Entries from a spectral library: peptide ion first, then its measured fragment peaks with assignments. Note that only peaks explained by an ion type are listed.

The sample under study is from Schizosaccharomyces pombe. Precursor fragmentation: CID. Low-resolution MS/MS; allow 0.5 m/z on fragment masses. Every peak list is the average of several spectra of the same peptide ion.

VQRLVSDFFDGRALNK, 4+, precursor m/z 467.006
- 329.90 579 y6++
- 497.40 131 b4
- 498.30 36 b4 13C
- 534.40 557 y9++
- 546.80 483 b9++ or y14+++
- 589.60 751 y15+++
- 592.00 244 y10++
- 596.40 146 b5
- 597.40 53 b5 13C
- 604.50 132 b10++
- 635.50 1000 y11++
- 658.50 23 y6
- 683.50 30 b6
Match confidence: very high

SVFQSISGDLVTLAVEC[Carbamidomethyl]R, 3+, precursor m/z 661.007
- 335.20 292 y2
- 424.80 124 y7++
- 464.30 638 y3
- 465.20 102 y3 13C
- 549.20 73 b5
- 563.30 1000 y4
- 564.20 119 y4 13C
- 567.30 79 b11++
- 616.90 256 y11++
- 634.30 998 y5
- 635.30 172 y5 13C
- 665.40 163 b13-H2O++
- 674.60 240 b13++
- 701.10 198 b14-H2O++
- 710.10 967 b14++
- 717.20 89 y13++
- 749.40 110 b7
- 750.40 115 b15-H2O++
- 759.60 690 b15++
- 823.90 199 b16++
- 848.50 249 y7
- 849.50 89 y7 13C
- 898.10 557 y16++
- 904.20 84 b17++
- 1034.50 84 b10
Match confidence: very high

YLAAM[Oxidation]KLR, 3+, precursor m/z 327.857
- 175.10 44 y1
- 249.20 212 a2
- 271.20 23 y2-NH3
- 277.20 166 b2
- 282.20 59 y4++
- 288.20 82 y2
- 317.90 81 y5++
- 353.30 1000 y6++
- 409.90 70 y7++
Match confidence: very high